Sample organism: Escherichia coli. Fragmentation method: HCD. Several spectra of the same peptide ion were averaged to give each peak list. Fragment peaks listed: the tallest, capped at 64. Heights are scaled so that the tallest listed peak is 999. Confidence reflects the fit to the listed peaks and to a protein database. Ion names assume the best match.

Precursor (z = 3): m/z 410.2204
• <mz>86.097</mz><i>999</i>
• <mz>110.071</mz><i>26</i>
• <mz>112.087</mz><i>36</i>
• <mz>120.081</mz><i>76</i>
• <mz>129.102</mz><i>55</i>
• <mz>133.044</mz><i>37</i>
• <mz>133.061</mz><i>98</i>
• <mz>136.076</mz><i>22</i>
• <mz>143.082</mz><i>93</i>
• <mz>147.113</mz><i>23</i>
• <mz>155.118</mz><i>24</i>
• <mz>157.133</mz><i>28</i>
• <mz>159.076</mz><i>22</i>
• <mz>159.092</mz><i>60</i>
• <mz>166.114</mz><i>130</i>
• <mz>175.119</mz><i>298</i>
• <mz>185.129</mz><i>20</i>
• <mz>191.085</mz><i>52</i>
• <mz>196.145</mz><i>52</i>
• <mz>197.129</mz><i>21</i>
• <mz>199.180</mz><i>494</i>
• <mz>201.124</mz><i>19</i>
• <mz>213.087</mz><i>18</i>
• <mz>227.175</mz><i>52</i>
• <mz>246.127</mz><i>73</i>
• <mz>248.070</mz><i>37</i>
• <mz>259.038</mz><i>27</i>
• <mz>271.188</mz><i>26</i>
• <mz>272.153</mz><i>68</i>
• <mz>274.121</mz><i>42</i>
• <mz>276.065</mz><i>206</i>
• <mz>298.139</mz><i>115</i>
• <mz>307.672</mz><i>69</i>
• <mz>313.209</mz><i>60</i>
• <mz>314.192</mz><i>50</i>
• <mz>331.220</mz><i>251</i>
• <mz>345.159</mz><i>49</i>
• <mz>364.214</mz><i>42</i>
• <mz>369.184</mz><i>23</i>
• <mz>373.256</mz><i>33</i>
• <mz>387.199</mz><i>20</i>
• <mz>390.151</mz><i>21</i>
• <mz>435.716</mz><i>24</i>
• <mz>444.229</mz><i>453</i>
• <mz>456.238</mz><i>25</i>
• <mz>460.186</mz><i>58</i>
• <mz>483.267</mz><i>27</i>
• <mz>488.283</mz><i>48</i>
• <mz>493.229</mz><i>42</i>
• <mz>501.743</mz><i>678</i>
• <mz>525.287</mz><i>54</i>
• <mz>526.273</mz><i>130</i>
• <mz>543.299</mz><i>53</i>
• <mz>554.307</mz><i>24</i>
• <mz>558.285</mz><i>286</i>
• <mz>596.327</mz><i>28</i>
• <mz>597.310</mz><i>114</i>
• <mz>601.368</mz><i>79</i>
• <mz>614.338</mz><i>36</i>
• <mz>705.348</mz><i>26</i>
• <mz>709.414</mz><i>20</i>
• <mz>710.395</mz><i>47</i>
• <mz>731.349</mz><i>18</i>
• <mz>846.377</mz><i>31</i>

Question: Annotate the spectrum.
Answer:
86.097,immonium L/I
112.087,immonium R-NH3
133.044,immonium C(cam)
157.133,internal LA-CO
166.114,y2^2
175.119,y1
185.129,internal LA
199.180,a2
213.087,internal PD
227.175,b2
246.127,internal C[+57.0215]L-CO
248.070,internal DC[+57.0215]-CO
272.153,y4^2
274.121,internal C[+57.0215]L
276.065,internal DC[+57.0215]
307.672,y5^2
313.209,y2-H2O
314.192,y2-NH3
331.220,y2
345.159,internal C[+57.0215]LA
364.214,y6^2
369.184,internal PDR
435.716,y7-NH3^2
444.229,y7^2
460.186,internal DC[+57.0215]LA
493.229,y8-NH3^2
501.743,y8^2
525.287,y4-H2O
526.273,y4-NH3
543.299,y4
558.285,y9^2
596.327,y5-H2O
597.310,b5-H2O
614.338,y5
709.414,y6-H2O
710.395,y6-NH3

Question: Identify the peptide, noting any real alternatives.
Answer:
- LIDC[+57.0215]LAPDRR, very strong